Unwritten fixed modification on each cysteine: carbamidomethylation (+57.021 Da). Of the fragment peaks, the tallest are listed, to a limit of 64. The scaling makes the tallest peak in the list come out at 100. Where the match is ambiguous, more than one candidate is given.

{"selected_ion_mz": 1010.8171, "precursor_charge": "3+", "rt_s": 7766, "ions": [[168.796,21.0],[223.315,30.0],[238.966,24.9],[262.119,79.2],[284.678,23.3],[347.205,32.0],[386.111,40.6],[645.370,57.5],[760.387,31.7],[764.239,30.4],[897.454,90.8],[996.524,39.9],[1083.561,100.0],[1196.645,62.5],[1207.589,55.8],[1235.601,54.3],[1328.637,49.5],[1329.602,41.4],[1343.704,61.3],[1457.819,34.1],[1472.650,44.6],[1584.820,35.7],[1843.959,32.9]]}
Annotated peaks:
ion	m/z
b3	262.119
y3	347.205
y6	645.370
y7	760.387
y8	897.454
y9	996.524
y10	1083.561
y11	1196.645
y23^2+	1235.601
y25^2+	1328.637
y12	1343.704
Proposed peptide: GGFLGEGPGDTAEEEQLFLSVHDAVQTAR
Estimated probability: 0.90
Other candidates: nothing close
Calculated monoisotopic mass: 3029.4367 Da | Precursor mass error: -2.4 ppm | Intensity explained: 61% | Backbone bonds with an ion: 11 of 28 | Precursor neutral mass: 3029.429 Da

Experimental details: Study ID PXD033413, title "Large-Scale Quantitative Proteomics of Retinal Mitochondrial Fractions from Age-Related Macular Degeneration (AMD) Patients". Organism of origin: Homo sapiens. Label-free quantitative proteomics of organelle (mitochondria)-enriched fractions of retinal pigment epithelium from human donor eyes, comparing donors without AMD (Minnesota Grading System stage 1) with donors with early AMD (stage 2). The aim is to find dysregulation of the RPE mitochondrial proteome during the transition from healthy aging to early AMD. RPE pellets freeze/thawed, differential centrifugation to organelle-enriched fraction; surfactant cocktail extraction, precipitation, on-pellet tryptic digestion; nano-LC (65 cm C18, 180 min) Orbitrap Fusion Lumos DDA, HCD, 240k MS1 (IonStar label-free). Sample conditions: material: retinal pigment epithelium, organelle-enriched fraction; clinical group: early AMD (Minnesota Grading System stage 2). The proteins were cleaved with trypsin. The mass spectrometer used for acquisition was Orbitrap Fusion Lumos.